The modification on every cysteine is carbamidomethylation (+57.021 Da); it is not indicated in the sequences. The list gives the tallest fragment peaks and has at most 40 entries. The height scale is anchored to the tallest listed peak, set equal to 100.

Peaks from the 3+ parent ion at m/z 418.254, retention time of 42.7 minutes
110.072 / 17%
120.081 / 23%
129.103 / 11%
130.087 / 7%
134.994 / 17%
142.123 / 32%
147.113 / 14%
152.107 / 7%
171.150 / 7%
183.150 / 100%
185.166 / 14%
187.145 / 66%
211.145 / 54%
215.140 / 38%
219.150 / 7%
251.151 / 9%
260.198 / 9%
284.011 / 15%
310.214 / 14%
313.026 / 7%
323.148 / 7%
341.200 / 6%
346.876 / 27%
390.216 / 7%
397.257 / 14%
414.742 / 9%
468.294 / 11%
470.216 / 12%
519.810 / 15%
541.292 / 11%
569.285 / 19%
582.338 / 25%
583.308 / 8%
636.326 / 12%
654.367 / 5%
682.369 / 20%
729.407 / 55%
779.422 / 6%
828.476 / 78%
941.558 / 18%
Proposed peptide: ITPIVFNAHIK
Match probability: 0.99
Monoisotopic mass: 1251.7339 Da
Cleavages seen: 9 of 10
Species: Homo sapiens
Stretches of unproven order: I1-T2
Matched peaks:
y1	147.113
y2	260.198
y3	397.257
y4	468.294
y5	582.338
y6	729.407
y7	828.476
y7^2	414.742
y8	941.558
y9^2	519.810
y9^3	346.876
b2	215.140
y1-H2O	129.103
y1-NH3	130.087
a2	187.145
int. PI-CO	183.150
int. PI	211.145
int. HI	251.151
int. PIV	310.214
int. NAH	323.148
int. FNAH	470.216
immonium H	110.072
immonium F	120.081

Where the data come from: Organism(s): Homo sapiens. MS2 fragmentation method: HCD.